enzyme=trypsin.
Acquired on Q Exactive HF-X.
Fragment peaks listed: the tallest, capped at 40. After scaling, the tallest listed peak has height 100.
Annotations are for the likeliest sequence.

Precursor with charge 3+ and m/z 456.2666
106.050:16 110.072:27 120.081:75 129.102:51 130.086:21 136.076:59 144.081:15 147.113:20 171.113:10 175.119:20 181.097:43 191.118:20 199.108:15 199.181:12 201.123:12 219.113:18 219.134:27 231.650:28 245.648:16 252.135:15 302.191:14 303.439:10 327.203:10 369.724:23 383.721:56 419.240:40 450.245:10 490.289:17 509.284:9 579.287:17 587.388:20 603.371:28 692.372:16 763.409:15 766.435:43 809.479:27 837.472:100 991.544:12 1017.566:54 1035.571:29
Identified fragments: 106.050 = y1 +S; 219.134 = y2 +L; 490.289 = b4; 245.648 = b4++; 603.371 = b5 +L; 302.191 = b5++; 766.435 = b6 +Y; 383.721 = b6++; 837.472 = b7 +A; 419.240 = b7++; 1035.571 = b9 +PT; 201.123 = y2-H2O; 1017.566 = b9-H2O; 509.284 = b9-H2O++; 809.479 = a7; 171.113 = internal PT-CO; 181.097 = internal PT-H2O; 199.108 = internal PT; 110.072 = immonium H; 136.076 = immonium Y
Plausible peptides:
  RHPVLYAPTILS [99%]
Modifications: none
Elemental formula: C64H103N17O16
Theoretical neutral mass: 1365.7769 Da
Precursor error: +0.8 ppm
Observed mass: 1365.778 Da
Termini: one end was not made by the enzyme
Stretches of unproven order: R1-V4, P8-T9